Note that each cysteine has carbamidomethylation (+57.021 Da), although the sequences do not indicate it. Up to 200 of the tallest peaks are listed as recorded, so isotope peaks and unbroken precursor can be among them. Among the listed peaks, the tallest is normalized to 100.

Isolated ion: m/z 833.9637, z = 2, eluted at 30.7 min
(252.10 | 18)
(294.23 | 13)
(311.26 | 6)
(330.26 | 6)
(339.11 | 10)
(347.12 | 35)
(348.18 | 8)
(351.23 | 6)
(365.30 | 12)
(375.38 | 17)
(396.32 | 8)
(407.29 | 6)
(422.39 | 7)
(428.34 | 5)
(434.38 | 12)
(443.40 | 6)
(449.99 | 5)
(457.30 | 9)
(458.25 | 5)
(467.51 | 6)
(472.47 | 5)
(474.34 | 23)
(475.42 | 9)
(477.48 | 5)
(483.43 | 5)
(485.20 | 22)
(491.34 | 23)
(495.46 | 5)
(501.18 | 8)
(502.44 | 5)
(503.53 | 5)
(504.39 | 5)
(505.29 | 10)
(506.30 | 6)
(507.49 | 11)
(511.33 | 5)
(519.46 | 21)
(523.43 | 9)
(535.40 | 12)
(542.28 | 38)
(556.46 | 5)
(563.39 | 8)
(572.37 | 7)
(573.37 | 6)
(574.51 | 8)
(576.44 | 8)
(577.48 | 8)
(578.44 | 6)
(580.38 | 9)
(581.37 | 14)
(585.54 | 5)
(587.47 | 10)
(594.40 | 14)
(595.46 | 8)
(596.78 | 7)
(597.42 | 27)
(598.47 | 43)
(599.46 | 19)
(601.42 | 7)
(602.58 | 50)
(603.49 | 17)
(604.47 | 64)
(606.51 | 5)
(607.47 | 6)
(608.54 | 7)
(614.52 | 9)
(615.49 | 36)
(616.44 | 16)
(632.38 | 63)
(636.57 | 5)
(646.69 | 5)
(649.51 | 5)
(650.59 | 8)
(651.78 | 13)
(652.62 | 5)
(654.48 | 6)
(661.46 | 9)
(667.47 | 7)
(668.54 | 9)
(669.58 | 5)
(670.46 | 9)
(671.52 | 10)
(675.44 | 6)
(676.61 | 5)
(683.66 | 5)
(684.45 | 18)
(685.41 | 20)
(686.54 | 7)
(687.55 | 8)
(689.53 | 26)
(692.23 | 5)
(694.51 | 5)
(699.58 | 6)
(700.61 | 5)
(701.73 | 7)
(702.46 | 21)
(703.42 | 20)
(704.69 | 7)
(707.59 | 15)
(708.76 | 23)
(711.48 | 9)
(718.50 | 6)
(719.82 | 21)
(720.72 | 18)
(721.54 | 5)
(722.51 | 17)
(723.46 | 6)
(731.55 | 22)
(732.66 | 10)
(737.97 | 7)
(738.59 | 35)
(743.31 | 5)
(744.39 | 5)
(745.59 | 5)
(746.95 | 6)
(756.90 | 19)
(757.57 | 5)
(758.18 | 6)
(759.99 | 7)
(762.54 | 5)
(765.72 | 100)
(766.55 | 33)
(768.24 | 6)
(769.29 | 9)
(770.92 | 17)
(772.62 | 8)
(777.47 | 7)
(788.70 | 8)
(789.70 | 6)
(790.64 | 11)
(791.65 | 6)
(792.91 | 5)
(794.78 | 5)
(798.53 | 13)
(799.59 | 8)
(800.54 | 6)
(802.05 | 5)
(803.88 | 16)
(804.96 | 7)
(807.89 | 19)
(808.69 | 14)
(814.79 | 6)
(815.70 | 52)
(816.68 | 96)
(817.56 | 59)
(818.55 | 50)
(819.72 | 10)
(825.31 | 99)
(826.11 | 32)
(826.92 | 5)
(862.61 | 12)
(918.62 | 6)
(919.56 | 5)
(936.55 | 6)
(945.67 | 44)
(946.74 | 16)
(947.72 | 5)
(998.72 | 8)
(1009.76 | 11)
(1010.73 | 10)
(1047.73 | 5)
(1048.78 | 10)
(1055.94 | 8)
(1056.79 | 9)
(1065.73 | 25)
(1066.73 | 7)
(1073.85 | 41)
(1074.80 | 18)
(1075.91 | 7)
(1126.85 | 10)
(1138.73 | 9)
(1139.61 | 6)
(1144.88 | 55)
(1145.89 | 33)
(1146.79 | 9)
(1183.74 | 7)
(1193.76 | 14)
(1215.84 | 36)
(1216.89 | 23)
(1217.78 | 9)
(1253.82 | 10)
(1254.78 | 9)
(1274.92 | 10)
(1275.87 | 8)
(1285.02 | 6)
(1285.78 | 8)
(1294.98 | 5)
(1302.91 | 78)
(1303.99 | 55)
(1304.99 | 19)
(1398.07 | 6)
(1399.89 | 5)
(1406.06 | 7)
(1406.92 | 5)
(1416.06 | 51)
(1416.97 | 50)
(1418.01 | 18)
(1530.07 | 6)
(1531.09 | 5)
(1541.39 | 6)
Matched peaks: y3 +LSR (375.38), y4 +V (474.34), y5 +K (602.58), y6 +E (731.55), y8 +LT (945.67), y9 +Q (1073.85), y10 +A (1144.88), y11 +A (1215.84), y12 +S (1302.91), y13 +L (1416.06), y13 2+ (708.76), y14 +N (1530.07), y14 2+ (765.72), b2 +HN (252.10), b3 +L (365.30), b5 +SA (523.43), b6 +A (594.40), b7 +Q (722.51), b9 +LT (936.55), b10 +E (1065.73), b11 +K (1193.76), b13 +VL (1406.06), y5-NH3 (585.54), y9-NH3 (1056.79), y10-H2O (1126.85), y13-H2O (1398.07), b4-H2O (434.38), b5-H2O (505.29), b6-H2O (576.44), b9-H2O (918.62), b10-H2O (1047.73), b12-H2O (1274.92), a5 (495.46), precursor-H2O 2+ (825.31), y4 isotope (475.42), y5 isotope (603.49), b7 isotope (723.46), y6 isotope (732.66), y8 isotope (946.74), b10 isotope (1066.73), y9 isotope (1074.80), y10 isotope (1145.89), y11 isotope (1216.89), y12 isotope (1303.99), b13 isotope (1406.92), y13 isotope (1416.97), y14 isotope (1531.09)
What it could be:
1) HNLSAAQLTEKVLSR | 99%
Mods: none | Molecular formula: C71H123N23O23 | Theoretical neutral mass: 1665.9162 Da | Error: -2.0 ppm | Matched intensity: 37% | Backbone bonds with an ion: 12 of 14 | Observed mass: 1665.913 Da | Order taken from the database: L8-T9, S14-R15

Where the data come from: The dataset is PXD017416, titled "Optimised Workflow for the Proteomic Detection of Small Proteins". Taxonomy: Bacillus subtilis subsp. subtilis str. 168. Conditions of this sample: strain: 168 trp+; material: cells (intracellular proteins); extract: Arg-C digest; method: LTQ Orbitrap Elite, CID. Note that fragmentation was by CID. Fragment masses are of low resolution, good to about 0.5 m/z.